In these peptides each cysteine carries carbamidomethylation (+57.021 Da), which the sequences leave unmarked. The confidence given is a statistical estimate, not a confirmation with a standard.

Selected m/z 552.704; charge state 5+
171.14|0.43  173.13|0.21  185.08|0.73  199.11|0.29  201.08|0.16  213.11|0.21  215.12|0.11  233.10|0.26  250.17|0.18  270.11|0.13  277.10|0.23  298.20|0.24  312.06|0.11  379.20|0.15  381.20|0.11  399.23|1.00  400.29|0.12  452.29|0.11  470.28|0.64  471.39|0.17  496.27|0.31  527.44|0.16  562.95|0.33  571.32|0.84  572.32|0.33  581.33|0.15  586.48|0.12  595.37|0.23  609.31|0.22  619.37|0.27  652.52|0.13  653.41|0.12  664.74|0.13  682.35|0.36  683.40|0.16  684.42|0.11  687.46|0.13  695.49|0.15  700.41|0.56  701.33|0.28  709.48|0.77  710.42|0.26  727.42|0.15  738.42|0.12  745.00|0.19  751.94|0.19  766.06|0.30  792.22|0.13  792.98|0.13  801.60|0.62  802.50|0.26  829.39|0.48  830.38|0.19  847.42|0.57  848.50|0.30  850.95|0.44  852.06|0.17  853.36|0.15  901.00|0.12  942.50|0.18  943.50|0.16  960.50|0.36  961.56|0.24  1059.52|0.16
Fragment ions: [(185.08, "y1+ +R(+10.01)"), (298.20, "y2+ +L"), (399.23, "y3+ +T"), (470.28, "y4+ +A"), (571.32, "y5+ +T"), (700.41, "y6+ +E"), (847.42, "y7+ +F"), (960.50, "y8+ +L"), (1059.52, "y9+ +V"), (250.17, "b2+ +IK(+8.01)"), (379.20, "b3+ +E"), (312.06, "b5++ +DE"), (738.42, "b6+ +D"), (853.36, "b7+ +D"), (709.48, "b12++"), (766.06, "b13++ +L"), (801.60, "b14++ +A"), (850.95, "b15++ +V"), (381.20, "y3-H2O+"), (452.29, "y4-H2O+"), (942.50, "y8-H2O+"), (595.37, "b10++ or a5+"), (400.29, "y3+ 13C"), (471.39, "y4+ 13C"), (572.32, "y5+ 13C"), (701.33, "y6+ 13C"), (848.50, "y7+ 13C"), (961.56, "y8+ 13C")]
Putative peptide: IK(+8.01)EDEDDK(+8.01)TVLDLAVVLFETATLR(+10.01) 0.99
Modified residues: a heavy SILAC label on K2, a heavy SILAC label on K8 and a heavy SILAC label on R24
Chemical formula: C103[13C]18H201N21[15N]8O42
Calculated monoisotopic mass: 2758.4851 Da
Intensity explained: 58%
From protein: Endoplasmin (HSP90B1, P14625)
Location: 701-724
Taxon: Homo sapiens
Neutral mass: 2758.484 Da

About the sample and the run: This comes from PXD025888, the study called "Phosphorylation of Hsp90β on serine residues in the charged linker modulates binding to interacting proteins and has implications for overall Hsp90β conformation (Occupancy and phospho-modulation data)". Species of origin: Homo sapiens. The mass spectrometer was Orbitrap Fusion. The fragment scans are low resolution (about ±0.5 m/z).